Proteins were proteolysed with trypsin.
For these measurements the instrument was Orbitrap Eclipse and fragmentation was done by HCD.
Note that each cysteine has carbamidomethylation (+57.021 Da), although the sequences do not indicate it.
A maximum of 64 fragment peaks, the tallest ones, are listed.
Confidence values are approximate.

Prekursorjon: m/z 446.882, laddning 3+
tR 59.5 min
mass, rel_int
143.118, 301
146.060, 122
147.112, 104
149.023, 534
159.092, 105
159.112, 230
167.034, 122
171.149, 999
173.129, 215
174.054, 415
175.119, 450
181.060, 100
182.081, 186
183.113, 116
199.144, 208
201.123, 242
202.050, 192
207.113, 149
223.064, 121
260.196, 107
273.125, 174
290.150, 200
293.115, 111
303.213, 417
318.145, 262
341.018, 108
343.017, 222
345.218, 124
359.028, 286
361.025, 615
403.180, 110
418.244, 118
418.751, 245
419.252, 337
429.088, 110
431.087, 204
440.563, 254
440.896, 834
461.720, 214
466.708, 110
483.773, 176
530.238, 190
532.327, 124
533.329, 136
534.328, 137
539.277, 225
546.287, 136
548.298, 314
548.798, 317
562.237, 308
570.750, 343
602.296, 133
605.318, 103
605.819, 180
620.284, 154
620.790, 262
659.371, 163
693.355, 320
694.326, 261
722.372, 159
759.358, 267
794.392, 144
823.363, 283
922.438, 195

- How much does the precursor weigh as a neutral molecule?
  1337.624 Da. Working: subtract the proton mass 1.00728 from the m/z, then multiply by 3.

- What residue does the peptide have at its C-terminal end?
  R (arginine).

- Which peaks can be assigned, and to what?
  159.092 = imm. W, 171.149 = a2, 175.119 = y1, 199.144 = b2, 303.213 = y2, 403.180 = y6-H2O^2, 418.244 = y3, 461.720 = y7^2, 562.237 = y8-NH3^2, 570.750 = y8^2, 620.284 = y9^2, 694.326 = y5, 823.363 = y6, 922.438 = y7

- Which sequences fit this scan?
  VVW(+31.99)VEEM(+15.99)DKR (prob. 0.90)

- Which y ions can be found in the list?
  y1, y2, y3, y5, y6, y7, y8 and y9.

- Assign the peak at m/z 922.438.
  Ion y7 is the peak at m/z 922.438: the last 7 residues (VEEMDKR), charge 1+.